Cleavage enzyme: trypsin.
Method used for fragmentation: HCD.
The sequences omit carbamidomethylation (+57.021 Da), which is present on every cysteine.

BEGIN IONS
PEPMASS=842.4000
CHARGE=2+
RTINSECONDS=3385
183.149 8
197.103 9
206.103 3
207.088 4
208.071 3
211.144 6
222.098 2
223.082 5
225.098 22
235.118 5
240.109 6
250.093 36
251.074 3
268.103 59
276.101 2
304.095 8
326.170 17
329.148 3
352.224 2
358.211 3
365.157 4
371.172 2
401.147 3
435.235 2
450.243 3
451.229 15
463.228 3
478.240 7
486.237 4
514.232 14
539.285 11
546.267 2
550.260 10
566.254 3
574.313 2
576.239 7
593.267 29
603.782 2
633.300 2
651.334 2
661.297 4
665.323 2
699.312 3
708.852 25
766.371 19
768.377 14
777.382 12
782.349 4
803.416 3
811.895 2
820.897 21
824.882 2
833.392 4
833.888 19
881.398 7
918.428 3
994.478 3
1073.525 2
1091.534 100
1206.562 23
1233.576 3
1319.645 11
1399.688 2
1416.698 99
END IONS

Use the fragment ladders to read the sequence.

Precursor: m/z 842.4000; charge: 2+; neutral mass: 1682.785 Da.

Reading the y ions from the C-terminus, with water plus a proton (19.018) as the start:
y(n) 451.229: +432.211 = an unread stretch
y(n) 566.254: +115.025 = D
y(n) 665.323: +99.069 = V
y(n) 766.371: +101.048 = T
y(n) 881.398: +115.027 = D
y(n) 994.478: +113.080 = L/I
y(n) 1091.534: +97.056 = P
y(n) 1206.562: +115.028 = D
y(n) 1319.645: +113.083 = L/I
y(n) 1416.698: +97.053 = P
Subtract the last y ion from the whole peptide (MH+): 267.09 = an unread stretch

b-ion series, N-terminus onward, starting at 1.007 (a proton):
b(n) 268.103: +267.096 = an unread stretch
b(n) 365.157: +97.054 = P
b(n) 478.240: +113.083 = L/I
b(n) 593.267: +115.027 = D
b(n) 918.428: +325.161 = an unread stretch
b(n) 1233.576: +315.148 = an unread stretch
From the last b ion to the whole peptide (MH+ - H2O): 432.21 = an unread stretch

Sequence with mass gaps: <gap 267.096>PLDPLDTVD<gap 432.211>. L = Leu or Ile.

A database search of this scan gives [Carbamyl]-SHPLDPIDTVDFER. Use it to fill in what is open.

267.096 = [Carbamyl]-SH (calculated 267.097)
432.211 = FER (calculated 432.212)
Peptide mass: 1682.790 Da (calculated).

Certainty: 0.99
Explained peaks:
mz,ion
183.149,PL-CO internal
211.144,PL internal
235.118,HP internal
240.109,a2
250.093,b2-H2O
268.103,b2
326.170,PLD internal
365.157,b3
450.243,a4
451.229,y3
463.228,HPLD internal
478.240,b4
546.267,y9++
566.254,y4
593.267,b5
603.782,y10++
651.334,PLDPID internal
665.323,y5
708.852,y12++
766.371,y6
768.377,y13-H2O++
777.382,y13++
833.392,precursor-H2O++
833.888,precursor-NH3++
881.398,y7
918.428,b8
994.478,y8
1073.525,y9-H2O
1091.534,y9
1206.562,y10
1233.576,b11
1319.645,y11
1416.698,y12